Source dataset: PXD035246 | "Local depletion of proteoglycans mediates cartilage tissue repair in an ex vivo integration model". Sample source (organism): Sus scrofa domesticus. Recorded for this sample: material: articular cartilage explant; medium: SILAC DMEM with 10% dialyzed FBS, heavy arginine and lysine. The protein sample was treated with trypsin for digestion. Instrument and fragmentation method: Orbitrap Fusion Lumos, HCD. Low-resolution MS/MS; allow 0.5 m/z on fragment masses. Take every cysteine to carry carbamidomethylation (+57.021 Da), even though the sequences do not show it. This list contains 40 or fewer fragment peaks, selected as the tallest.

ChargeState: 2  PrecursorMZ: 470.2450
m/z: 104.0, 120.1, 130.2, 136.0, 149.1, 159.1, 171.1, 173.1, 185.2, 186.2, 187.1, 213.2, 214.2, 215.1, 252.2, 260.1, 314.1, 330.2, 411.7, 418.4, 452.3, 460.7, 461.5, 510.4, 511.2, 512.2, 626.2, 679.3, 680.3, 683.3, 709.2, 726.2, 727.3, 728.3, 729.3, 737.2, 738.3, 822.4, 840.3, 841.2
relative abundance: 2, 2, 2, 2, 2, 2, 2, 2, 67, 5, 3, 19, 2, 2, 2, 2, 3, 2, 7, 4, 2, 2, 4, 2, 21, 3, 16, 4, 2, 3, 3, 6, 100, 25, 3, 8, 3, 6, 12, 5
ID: VLTDYYR[+10.0083]
Assignment confidence: 0.99
Elemental formula: C37[13C]6H64N6[15N]4O13 | Precursor mass error: +1.9 ppm | Intensity explained: 80% | Backbone bonds with an ion: 4 of 6 | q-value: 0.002 | Observed mass: 938.475 Da
Explained peaks: 136.0 Y immonium; 185.2 a2 or y1; 213.2 b2; 314.1 b3; 330.2 y2-H2O; 511.2 y3; 512.2 y3 isotope; 626.2 y4; 727.3 y5; 728.3 y5 isotope; 737.2 b6-H2O; 738.3 b6-H2O isotope; 822.4 y6-H2O; 840.3 y6; 841.2 y6 isotope